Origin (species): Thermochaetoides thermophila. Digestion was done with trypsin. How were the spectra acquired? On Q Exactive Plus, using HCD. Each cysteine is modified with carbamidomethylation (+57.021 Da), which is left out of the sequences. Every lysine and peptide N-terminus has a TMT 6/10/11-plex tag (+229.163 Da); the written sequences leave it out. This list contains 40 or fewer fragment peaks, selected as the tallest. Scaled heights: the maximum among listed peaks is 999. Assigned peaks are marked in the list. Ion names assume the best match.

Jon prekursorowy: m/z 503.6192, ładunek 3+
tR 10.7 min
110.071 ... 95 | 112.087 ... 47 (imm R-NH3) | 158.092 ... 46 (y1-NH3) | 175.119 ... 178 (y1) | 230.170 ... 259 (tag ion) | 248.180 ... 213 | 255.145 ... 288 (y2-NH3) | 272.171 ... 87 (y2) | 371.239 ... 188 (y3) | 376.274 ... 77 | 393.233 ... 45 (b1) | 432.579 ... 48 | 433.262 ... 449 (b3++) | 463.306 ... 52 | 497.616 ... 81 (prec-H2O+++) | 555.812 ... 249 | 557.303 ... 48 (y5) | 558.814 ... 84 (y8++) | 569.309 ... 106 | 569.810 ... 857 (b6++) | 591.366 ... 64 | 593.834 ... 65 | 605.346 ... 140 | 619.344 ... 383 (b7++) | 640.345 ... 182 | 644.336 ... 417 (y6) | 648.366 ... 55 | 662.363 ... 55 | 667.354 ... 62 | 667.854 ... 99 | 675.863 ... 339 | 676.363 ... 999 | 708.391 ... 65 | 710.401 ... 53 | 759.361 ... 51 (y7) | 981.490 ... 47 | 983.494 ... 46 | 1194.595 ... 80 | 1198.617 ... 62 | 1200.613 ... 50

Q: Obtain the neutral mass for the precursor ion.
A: The calculation (m/z − 1.00728) × 3 returns 1507.836 Da.

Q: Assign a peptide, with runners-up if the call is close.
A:
1) YKDSGEVPR	confident

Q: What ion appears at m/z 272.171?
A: m/z 272.171 corresponds to y2, i.e. the last 2 residues (PR), charge 1+.